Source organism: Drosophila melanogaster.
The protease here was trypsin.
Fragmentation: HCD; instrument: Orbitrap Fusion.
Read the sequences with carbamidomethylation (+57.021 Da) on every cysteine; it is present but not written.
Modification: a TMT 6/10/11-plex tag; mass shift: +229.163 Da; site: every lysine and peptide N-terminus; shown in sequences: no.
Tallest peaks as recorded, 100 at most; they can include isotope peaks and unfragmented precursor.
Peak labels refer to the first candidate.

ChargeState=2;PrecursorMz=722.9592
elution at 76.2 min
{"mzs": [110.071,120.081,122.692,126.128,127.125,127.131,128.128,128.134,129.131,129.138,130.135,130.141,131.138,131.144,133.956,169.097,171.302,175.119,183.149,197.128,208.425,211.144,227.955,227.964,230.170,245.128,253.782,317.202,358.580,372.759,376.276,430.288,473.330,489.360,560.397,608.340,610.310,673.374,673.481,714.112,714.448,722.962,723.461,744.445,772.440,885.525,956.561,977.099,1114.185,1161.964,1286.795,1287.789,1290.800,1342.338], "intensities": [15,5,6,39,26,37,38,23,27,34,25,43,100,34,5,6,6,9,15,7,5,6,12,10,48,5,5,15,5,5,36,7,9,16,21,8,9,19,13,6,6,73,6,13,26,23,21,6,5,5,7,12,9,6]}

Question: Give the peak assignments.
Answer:
y1: 376.276
y2: 489.360
y3: 560.397
y4: 673.481
b1: 317.202
b2: 430.288
b4: 673.374
b5: 772.440
b6: 885.525
b7: 956.561
a5: 744.445
precursor-17^2+: 714.448
precursor^2+: 722.962
whole tag: 230.170
tag reporter: 126.128
tag reporter: 127.125
tag reporter: 127.131
tag reporter: 128.128
tag reporter: 128.134
tag reporter: 129.131
tag reporter: 129.138
tag reporter: 130.135
tag reporter: 130.141
tag reporter: 131.138
tag reporter: 131.144
precursor^2+ isotope: 723.461

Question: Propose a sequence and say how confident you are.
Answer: SLENVLAIK
Conf.: 0.99

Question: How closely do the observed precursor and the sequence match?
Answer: The calculated m/z is 722.9606, so the error is -1.9 ppm.

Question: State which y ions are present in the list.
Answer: y1, y2, y3 and y4.

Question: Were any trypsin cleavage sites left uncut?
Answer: No missed sites.

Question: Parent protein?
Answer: Spermine synthase, isoform C (Sms, X2JB05), residues 99 to 107.